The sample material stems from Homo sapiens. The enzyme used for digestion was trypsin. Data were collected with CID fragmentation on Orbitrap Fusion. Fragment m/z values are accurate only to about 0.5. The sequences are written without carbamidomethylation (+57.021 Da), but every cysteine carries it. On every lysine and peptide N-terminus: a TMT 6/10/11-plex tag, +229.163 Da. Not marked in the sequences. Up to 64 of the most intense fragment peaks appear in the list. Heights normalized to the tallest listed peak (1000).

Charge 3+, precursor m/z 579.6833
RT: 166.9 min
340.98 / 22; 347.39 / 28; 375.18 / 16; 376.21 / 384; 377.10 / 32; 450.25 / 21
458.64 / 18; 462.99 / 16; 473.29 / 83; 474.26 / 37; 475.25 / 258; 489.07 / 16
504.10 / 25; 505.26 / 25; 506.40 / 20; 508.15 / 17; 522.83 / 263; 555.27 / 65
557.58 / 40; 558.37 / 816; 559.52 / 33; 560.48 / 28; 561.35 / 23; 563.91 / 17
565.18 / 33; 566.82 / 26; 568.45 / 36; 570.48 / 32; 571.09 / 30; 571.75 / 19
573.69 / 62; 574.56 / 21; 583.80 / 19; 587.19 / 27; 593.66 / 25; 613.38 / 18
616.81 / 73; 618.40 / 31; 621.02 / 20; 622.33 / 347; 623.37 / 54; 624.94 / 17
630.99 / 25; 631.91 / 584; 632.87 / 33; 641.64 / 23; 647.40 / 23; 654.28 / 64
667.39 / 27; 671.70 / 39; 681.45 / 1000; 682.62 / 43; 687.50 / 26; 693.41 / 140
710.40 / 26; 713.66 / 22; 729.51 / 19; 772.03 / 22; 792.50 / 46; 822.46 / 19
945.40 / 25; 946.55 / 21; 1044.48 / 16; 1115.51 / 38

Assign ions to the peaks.
376.21 = y1 +K; 475.25 = y2 +V; 622.33 = y3 +F; 693.41 = y4 +A; 792.50 = y5 +V; 945.40 = b6; 473.29 = b6²⁺; 1044.48 = b7 +V; 522.83 = b7²⁺; 1115.51 = b8 +A; 558.37 = b8²⁺; 631.91 = b9²⁺ +F; 681.45 = b10²⁺ +V; 377.10 = y1 isotope; 623.37 = y3 isotope

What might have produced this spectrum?
1) PQEFTIVAFVK - very strong, 99%

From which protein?
Apolipoprotein B-100 (APOB, P04114), residues 2049 to 2059.

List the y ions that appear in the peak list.
y1, y2, y3, y4 and y5.